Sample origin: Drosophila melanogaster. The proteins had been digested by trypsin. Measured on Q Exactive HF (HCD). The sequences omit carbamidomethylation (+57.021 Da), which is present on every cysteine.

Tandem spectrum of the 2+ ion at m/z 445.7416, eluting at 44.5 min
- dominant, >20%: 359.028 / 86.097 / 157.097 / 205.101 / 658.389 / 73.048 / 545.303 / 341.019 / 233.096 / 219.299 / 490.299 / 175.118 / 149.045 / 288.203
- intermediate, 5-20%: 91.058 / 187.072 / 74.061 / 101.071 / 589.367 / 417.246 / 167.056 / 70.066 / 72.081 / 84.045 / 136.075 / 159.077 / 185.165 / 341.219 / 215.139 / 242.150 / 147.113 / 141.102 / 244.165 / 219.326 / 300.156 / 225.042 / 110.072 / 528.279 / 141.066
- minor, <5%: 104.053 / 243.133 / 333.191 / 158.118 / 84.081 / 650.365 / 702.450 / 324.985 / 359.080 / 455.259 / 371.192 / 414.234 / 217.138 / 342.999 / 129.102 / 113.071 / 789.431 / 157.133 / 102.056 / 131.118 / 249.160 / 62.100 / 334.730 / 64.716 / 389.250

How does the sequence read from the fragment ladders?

Neutral precursor mass: 889.469 Da, from m/z 445.7416 at charge 2+.

y ladder, read from the C-terminal end, beginning with water plus a proton (19.018):
y1 175.118: +156.100 = R
y2 288.203: +113.085 = L/I
y3 417.246: +129.043 = E
y4 545.303: +128.057 = Q
y5 658.389: +113.086 = L/I
y6 789.431: +131.042 = M
From: last y ion; to: whole peptide (MH+); difference: 101.04 = T

With a calculated mass of 889.469 Da, TMLQEIR is the matched peptide. Note that the steps do not separate L from I.

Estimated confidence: 0.99
Peak identities:
74.061	a1
84.045	imm. E-H2O
86.097	imm. L/I
101.071	imm. Q
102.056	imm. E
104.053	imm. M
175.118	y1
205.101	a2
233.096	b2
288.203	y2
371.192	internal LQE
417.246	y3
528.279	y4-NH3
545.303	y4
658.389	y5
789.431	y6